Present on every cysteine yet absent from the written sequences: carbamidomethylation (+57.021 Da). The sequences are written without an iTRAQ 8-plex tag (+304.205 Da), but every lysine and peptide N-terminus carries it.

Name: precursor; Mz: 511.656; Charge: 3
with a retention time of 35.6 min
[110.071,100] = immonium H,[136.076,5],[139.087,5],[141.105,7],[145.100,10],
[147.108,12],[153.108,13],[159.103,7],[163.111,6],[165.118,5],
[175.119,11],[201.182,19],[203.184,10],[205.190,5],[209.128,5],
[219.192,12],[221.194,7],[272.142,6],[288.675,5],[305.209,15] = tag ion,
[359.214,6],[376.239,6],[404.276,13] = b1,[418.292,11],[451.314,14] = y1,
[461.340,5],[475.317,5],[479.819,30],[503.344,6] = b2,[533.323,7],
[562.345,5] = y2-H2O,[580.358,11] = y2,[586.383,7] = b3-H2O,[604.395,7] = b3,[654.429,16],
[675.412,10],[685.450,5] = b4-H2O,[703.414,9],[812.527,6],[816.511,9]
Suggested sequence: VVTVHLEK
Assignment confidence: 0.98
Alternative assignments: n/a
Molecular formula: C56[13C]14H121N17[15N]2O18 | Calculated monoisotopic mass: 1531.9547 Da | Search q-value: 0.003 | Neutral mass: 1531.946 Da | Order taken from the database: V4-L6

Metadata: This one is from Capra hircus. The protein sample was treated with trypsin for digestion. Instrument: Q Exactive HF.